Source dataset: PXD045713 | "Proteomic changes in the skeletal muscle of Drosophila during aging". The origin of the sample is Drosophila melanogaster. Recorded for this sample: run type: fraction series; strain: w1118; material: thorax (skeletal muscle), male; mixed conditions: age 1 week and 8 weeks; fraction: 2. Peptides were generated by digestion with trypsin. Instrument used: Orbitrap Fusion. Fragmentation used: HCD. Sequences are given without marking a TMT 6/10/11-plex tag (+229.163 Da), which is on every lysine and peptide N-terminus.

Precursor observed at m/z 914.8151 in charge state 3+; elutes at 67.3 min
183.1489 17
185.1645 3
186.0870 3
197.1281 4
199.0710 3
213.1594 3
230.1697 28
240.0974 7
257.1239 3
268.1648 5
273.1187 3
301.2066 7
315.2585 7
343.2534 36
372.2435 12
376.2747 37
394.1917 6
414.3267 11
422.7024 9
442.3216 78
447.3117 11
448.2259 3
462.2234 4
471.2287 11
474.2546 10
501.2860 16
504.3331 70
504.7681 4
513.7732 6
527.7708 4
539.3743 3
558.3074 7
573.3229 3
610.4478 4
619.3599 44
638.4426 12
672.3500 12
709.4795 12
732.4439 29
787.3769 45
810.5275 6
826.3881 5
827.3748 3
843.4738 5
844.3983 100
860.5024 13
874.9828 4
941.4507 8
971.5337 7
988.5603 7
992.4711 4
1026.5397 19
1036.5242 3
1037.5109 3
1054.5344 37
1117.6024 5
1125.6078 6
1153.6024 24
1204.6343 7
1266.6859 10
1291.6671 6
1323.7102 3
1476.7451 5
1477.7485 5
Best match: AAEGNDGPIVLGQSSEQQLDGAK (99%)
Formula: C110[13C]8H194N30[15N]2O42
Monoisotopic mass: 2741.4237 Da
Precursor error: -0.1 ppm
Explained intensity: 70%
Bonds covered: 22 of 22
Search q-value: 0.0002
Protein match: LD34461p (Tom20, Q95RF6)
Organism: Drosophila melanogaster
Residues whose order the peaks leave open: none
Annotation:
183.1489 17 unassigned
185.1645 3 int(IV-CO)
186.0870 3 int(GQ)
197.1281 4 unassigned
199.0710 3 unassigned
213.1594 3 int(IV)
230.1697 28 tag ion
240.0974 7 unassigned
257.1239 3 int(QQ)
268.1648 5 int(GPI)
273.1187 3 int(GQS)
301.2066 7 b(1)
315.2585 7 unassigned
343.2534 36 unassigned
372.2435 12 b(2)
376.2747 37 y(1)
394.1917 6 unassigned
414.3267 11 unassigned
422.7024 9 unassigned
442.3216 78 unassigned
447.3117 11 y(2)
448.2259 3 unassigned
462.2234 4 unassigned
471.2287 11 unassigned
474.2546 10 unassigned
501.2860 16 b(3)
504.3331 70 y(3)
504.7681 4 unassigned
513.7732 6 unassigned
527.7708 4 unassigned
539.3743 3 unassigned
558.3074 7 b(4)
573.3229 3 unassigned
610.4478 4 unassigned
619.3599 44 y(4)
638.4426 12 unassigned
672.3500 12 b(5)
709.4795 12 unassigned
732.4439 29 y(5)
787.3769 45 b(6)
810.5275 6 unassigned
826.3881 5 b(7)-H2O
827.3748 3 b(7)-NH3
843.4738 5 y(6)-NH3
844.3983 100 b(7)
860.5024 13 y(6)
874.9828 4 unassigned
941.4507 8 b(8)
971.5337 7 y(7)-NH3
988.5603 7 y(7)
992.4711 4 unassigned
1026.5397 19 a(9)
1036.5242 3 b(9)-H2O
1037.5109 3 b(9)-NH3
1054.5344 37 b(9)
1117.6024 5 y(8)
1125.6078 6 a(10)
1153.6024 24 b(10)
1204.6343 7 y(9)
1266.6859 10 b(11)
1291.6671 6 y(10)
1323.7102 3 b(12)
1476.7451 5 y(12)
1477.7485 5 y(12)+i